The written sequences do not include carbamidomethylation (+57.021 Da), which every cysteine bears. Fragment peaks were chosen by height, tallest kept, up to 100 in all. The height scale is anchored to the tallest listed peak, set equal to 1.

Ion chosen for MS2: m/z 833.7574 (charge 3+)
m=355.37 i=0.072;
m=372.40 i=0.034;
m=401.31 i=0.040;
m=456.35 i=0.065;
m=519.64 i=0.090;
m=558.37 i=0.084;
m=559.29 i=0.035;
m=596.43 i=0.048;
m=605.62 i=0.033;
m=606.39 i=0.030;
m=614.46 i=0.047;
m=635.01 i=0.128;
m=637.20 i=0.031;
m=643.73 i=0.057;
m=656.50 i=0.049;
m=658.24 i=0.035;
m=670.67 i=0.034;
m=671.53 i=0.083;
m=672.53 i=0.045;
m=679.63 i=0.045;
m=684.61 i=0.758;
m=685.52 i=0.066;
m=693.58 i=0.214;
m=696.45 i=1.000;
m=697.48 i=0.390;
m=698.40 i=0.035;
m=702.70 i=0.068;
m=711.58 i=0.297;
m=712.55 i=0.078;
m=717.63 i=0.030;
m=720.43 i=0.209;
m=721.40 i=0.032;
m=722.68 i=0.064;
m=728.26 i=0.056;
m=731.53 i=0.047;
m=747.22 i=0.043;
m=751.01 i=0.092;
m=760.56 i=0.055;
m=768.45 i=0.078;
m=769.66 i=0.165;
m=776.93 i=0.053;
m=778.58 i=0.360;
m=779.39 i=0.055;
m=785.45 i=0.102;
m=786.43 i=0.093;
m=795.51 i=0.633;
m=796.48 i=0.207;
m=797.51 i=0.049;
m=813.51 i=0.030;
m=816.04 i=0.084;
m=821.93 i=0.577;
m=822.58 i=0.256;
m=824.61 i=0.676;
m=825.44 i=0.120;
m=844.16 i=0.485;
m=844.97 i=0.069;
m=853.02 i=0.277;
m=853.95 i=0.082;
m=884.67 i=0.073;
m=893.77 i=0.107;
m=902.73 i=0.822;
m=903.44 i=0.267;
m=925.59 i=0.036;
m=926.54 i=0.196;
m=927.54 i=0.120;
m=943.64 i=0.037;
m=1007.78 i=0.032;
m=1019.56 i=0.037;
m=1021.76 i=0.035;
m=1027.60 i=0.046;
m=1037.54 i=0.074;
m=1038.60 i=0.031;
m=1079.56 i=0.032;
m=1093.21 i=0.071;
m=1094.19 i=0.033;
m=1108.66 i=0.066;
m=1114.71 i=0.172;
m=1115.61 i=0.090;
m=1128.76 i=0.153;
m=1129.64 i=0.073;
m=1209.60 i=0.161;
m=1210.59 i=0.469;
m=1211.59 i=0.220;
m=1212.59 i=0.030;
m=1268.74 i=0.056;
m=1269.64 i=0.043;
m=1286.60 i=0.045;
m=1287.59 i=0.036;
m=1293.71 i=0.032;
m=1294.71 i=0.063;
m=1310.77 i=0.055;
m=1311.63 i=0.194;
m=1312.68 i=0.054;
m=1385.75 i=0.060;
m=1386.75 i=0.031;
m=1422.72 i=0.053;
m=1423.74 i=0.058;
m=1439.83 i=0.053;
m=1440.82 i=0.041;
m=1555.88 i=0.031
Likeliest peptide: LTWGGVGNPSSETVSTMVPLNGAPK
ID confidence: 99%
Precursor error: +1.1 ppm
Intensity explained: 52%
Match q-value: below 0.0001
Residues whose order the peaks leave open: L1-W3, G5-V6, P9-T13, P19-N21, P24-K25
Peak assignments:
y4: 372.40
b3: 401.31
b6-H2O: 596.43
b6: 614.46
b13-H2O++: 635.01
b7: 671.53
b7 isotope: 672.53
b14-H2O++: 684.61
b14++: 693.58
y7: 696.45
y7 isotope: 697.48
b8-NH3: 768.45
b16-H2O++ or y8-NH3: 778.58
b8: 785.45
y8: 795.51
y8 isotope: 796.48
b17-H2O++: 844.16
b17++: 853.02
b18-H2O++: 893.77
b18++: 902.73
y9: 926.54
y9 isotope: 927.54
y19++: 943.64
y21++: 1021.76
y10: 1027.60
b22++: 1093.21
y11: 1114.71
y11 isotope: 1115.61
b23++: 1128.76
b13: 1286.60
b13 isotope: 1287.59
b14: 1385.75
b14 isotope: 1386.75

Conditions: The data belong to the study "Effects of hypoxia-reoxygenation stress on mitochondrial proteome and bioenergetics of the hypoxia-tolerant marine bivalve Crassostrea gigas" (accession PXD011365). Source organism: Magallana gigas. Experimental condition: material: gill mitochondria; extract: phosphoprotein-enriched mitochondrial proteins. Proteins were proteolysed with trypsin. Fragments were measured at unit resolution, so match them within 0.5 m/z.